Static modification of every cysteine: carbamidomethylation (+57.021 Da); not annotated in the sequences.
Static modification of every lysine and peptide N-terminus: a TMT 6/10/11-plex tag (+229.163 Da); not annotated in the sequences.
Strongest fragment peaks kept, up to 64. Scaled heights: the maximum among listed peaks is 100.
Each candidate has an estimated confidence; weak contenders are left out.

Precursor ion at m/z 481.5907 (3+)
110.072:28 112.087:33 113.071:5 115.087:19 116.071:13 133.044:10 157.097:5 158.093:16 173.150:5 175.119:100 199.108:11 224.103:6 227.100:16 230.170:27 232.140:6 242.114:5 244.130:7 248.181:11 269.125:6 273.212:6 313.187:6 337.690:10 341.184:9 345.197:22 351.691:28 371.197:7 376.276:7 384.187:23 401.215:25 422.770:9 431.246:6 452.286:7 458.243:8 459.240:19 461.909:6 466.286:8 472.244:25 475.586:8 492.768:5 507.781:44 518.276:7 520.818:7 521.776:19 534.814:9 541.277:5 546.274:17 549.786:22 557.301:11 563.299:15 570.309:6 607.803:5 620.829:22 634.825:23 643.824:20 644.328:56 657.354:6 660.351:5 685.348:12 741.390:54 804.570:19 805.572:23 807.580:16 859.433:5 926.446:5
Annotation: 175.119: y1, 401.215: y3, 557.301: y5, 741.390: y7, 371.197: y7^2+, 492.768: y9^2+, 549.786: y10^2+, 345.197: b1, 459.240: b2, 546.274: b3, 351.691: b4^2+, 472.244: b7^2+, 521.776: b8^2+, 570.309: b9^2+, 634.825: b10^2+, 158.093: y1-NH3, 384.187: y3-NH3, 541.277: y10-NH3^2+, 685.348: b4-NH3, 926.446: b7-NH3, 431.246: a2, 518.276: a3, 475.586: parent-H2O^3+, 157.097: int GV, 224.103: int PSG-H2O, 242.114: int PSG, 244.130: int SGV, 341.184: int PSGV, 112.087: imm R-NH3, 230.170: tag ion
Likeliest peptide: DNSRPSGVPER, 0.99
Modifications: only the fixed ones; Chemical formula: C56[13C]4H100N19[15N]O21; Calculated mass: 1441.7476 Da; Mass error: +1.8 ppm; Bonds covered: 9 of 10; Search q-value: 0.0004; Precursor neutral mass: 1441.750 Da; Residues whose order the peaks leave open: P5-S6

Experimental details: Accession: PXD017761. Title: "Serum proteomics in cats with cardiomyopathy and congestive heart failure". The sample was sourced from Felis catus. Recorded for this sample: material: serum. Proteins were subjected to digestion with trypsin. Data acquired on Q Exactive.